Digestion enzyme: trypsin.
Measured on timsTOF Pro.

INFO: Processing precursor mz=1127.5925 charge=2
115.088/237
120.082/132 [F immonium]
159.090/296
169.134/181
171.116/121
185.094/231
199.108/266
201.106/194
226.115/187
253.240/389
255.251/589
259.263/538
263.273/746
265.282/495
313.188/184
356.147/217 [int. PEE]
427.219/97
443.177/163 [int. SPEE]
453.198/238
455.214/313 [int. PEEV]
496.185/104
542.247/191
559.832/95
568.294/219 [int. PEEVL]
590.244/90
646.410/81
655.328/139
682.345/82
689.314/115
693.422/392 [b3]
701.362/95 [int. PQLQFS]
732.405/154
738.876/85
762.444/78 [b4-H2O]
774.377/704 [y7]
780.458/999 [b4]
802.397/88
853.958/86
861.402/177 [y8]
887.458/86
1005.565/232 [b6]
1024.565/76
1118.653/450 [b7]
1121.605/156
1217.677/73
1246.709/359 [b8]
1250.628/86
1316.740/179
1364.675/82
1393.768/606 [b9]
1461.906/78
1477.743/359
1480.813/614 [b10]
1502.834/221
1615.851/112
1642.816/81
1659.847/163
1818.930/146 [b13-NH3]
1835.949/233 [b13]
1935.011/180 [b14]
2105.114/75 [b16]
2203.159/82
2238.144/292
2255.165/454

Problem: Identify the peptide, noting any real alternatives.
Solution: (+304.21)-FQISPQLQFSPEEVLGM (almost certain, 99%)

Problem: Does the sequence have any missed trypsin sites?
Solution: There are none.

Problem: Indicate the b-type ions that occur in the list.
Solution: b3, b4, b6, b7, b8, b9, b10, b13, b14 and b16.

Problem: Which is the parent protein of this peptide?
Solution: Hypoxia up-regulated protein 1 (HYOU1, Q60432), residues 136 to 152; number of other genes with the same peptide: 2.

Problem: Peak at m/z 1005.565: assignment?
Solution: Ion b6 is the peak at m/z 1005.565: the first 6 residues (FQISPQ), charge 1+.